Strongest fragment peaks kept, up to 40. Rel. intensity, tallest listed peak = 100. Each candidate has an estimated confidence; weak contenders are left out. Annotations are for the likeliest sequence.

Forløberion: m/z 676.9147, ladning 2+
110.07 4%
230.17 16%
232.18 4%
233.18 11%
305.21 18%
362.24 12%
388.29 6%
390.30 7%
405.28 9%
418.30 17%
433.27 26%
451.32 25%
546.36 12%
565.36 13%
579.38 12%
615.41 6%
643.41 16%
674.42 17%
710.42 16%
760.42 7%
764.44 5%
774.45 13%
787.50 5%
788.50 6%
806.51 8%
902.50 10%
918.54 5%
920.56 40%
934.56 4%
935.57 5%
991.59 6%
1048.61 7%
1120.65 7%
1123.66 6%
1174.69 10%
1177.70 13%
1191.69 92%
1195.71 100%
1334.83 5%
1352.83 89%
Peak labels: prec (1352.83), y(5) (920.56), b(2) (433.27), y(1) (451.32), intact tag (305.21), y(3) (710.42), b(4) (643.41), b(5) (774.45), b(1) (362.24), y(2) (579.38), b(6) (902.50), a(2) (405.28), y(6) (991.59), a(4) (615.41)
Proposed peptides:
1. [+304.2071]-GAPLMQK[+304.2071]	near certain, 99%
Modifications: a TMTpro tag on the N-terminus and a TMTpro tag on K7 | Molecular formula: C48[13C]14H107N11[15N]4O15S | Theoretical neutral mass: 1351.8143 Da | Precursor error: +0.4 ppm | Explained intensity: 43% | Backbone bonds with an ion: 5 of 6 | Protein: Catenin delta 1 (Ctnnd1, A0A8I5ZVG2) | Species: Rattus norvegicus | Neutral mass: 1351.815 Da

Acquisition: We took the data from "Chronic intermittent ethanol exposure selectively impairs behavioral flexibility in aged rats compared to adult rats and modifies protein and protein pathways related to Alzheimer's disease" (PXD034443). Species of origin: Rattus norvegicus. The peptides come from proteins digested with trypsin. The mass spectrometer used for acquisition was Q Exactive HF.